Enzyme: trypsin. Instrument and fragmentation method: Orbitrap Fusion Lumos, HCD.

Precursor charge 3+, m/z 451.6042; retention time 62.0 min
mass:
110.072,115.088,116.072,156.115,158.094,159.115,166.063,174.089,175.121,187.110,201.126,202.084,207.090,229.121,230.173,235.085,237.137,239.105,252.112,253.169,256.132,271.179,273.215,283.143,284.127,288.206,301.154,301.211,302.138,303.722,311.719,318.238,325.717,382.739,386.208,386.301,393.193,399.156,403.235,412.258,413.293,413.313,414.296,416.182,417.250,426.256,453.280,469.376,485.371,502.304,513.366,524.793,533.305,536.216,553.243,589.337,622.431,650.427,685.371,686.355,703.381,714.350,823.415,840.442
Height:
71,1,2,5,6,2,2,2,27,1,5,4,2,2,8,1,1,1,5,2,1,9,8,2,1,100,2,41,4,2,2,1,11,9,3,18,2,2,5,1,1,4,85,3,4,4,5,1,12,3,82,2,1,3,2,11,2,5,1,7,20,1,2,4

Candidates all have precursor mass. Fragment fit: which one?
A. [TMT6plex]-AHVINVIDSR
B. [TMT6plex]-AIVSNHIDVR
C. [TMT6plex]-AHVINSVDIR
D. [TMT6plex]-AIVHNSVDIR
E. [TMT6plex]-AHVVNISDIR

D: [TMT6plex]-AIVHNSVDIR.

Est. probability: 0.99
Fragment ions:
mz,ion
288.206,y2
414.296,b2
513.366,b3
110.072,imm H
301.211,b1
175.121,y1
703.381,y6
386.301,a2
485.371,a3
589.337,y5
325.717,b4++
271.179,y2-NH3
382.739,b5++
230.173,intact tag
273.215,a1
686.355,y6-NH3
158.094,y1-NH3
403.235,y3
252.112,int HN
201.126,int DI-CO
650.427,b4
302.138,int SVD
202.084,int NS
426.256,b6++
840.442,y7
417.250,b6-H2O++
416.182,int NSVD
386.208,y3-NH3
502.304,y4
622.431,a4
174.089,int NS-CO
159.115,int SV-CO
229.121,int DI
524.793,b8-NH3++
283.143,int NSV-H2O
823.415,y7-NH3
301.154,int NSV
685.371,y6-H2O
284.127,int SVD-H2O
237.137,int VH
187.110,int SV
533.305,b8++